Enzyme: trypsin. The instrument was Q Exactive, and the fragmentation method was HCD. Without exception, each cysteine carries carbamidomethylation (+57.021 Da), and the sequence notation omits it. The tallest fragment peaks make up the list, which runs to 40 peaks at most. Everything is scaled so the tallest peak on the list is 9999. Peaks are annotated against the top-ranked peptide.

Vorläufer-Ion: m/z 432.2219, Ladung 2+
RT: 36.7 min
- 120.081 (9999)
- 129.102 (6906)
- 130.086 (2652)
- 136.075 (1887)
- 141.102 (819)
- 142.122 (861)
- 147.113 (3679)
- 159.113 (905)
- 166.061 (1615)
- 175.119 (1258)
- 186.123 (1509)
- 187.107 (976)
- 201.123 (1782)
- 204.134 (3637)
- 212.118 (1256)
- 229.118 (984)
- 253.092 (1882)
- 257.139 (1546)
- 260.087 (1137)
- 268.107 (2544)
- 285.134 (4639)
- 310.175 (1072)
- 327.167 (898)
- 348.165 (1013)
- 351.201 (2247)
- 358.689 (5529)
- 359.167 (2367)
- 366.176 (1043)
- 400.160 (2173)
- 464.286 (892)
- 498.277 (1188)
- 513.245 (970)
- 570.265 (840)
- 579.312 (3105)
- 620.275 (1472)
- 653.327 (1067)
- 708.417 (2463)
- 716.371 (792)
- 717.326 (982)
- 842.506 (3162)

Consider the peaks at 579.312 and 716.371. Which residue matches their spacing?
The gap amounts to 137.059; the matching residue is histidine (H) at residue mass 137.059.

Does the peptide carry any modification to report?
No.

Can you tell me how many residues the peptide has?
Number of residues: 7.

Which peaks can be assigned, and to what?
m/z 120.081: Imm-F
m/z 129.102: y_1-H2O
m/z 130.086: y_1-NH3
m/z 147.113: y_1
m/z 186.123: y_2-H2O
m/z 187.107: y_2-NH3
m/z 201.123: internal-DL-CO
m/z 204.134: y_2
m/z 229.118: internal-DL
m/z 253.092: internal-HD
m/z 257.139: a_2
m/z 285.134: b_2
m/z 351.201: y_3
m/z 358.689: y_6++
m/z 359.167: b_6++
m/z 366.176: internal-HDL
m/z 400.160: b_3
m/z 464.286: y_4
m/z 513.245: b_4
m/z 579.312: y_5
m/z 716.371: y_6

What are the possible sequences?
{"FHDLFGK": "fairly confident, 90%"}

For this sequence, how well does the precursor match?
Referenced to the computed m/z of 432.2241, the error is -5.2 ppm.

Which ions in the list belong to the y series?
y1, y2, y3, y4, y5 and y6.

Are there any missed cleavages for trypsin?
Missed sites: 0.

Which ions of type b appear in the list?
b2, b3, b4 and b6.